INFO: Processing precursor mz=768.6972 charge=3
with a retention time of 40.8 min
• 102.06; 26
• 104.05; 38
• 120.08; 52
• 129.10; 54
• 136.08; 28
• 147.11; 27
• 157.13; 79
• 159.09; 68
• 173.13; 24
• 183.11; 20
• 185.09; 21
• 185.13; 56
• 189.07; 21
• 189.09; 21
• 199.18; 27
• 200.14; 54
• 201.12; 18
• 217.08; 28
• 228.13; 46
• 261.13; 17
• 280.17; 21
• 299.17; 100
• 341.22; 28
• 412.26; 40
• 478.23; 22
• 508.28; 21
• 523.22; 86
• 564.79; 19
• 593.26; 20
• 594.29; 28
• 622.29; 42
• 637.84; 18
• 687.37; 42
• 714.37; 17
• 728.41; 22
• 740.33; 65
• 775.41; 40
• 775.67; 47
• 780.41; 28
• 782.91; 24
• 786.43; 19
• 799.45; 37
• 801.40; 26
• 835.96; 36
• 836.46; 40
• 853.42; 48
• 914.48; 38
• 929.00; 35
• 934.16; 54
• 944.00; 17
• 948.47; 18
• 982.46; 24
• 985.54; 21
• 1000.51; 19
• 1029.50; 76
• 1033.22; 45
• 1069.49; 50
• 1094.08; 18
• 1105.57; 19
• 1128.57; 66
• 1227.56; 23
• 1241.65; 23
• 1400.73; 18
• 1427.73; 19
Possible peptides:
  MGAGEKLNFESASEIFDEMAK (99%)
Chemical formula: C99H154N24O35S2
Monoisotopic mass: 2303.0450 Da
Backbone bonds with an ion: 11 of 20
Protein match: F420-dependent formate dehydrogenase 2 subunit alpha (fdhA2, F1SVN3)
Peaks accounted for: 102.06 -> imm. E, 104.05 -> imm. M, 120.08 -> imm. F, 129.10 -> y1-H2O, 147.11 -> y1, 189.07 -> b2, 200.14 -> y2-H2O, 201.12 -> y2-NH3, 478.23 -> y4, 593.26 -> y5, 740.33 -> y6, 801.40 -> b8, 853.42 -> y7, 948.47 -> b9, 982.46 -> y8, 1069.49 -> y9, 1227.56 -> y11
Likely co-fragmented peptide: ALNLLSEPSLPAHFVRPPSGDLVWIVDDAAARGPEK, 5+, precursor 768.42. Ions: 185.13 -> b2, 299.17 -> b3, 412.26 -> b4, 728.41 -> y7, 799.45 -> y8, 914.48 -> y9, 1029.50 -> y10, 1128.57 -> y11, 1427.73 -> y13

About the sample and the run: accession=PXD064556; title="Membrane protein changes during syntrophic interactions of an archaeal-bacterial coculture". Organisms in this study: Nitratidesulfovibrio vulgaris str. Hildenborough and Methanococcus maripaludis S2. Experimental condition: material: whole cells; medium: CCMA medium, anaerobic, 37 °C; time: stationary phase. Digestion of the proteins employed trypsin. Run on Orbitrap Exploris 480, fragmented with HCD.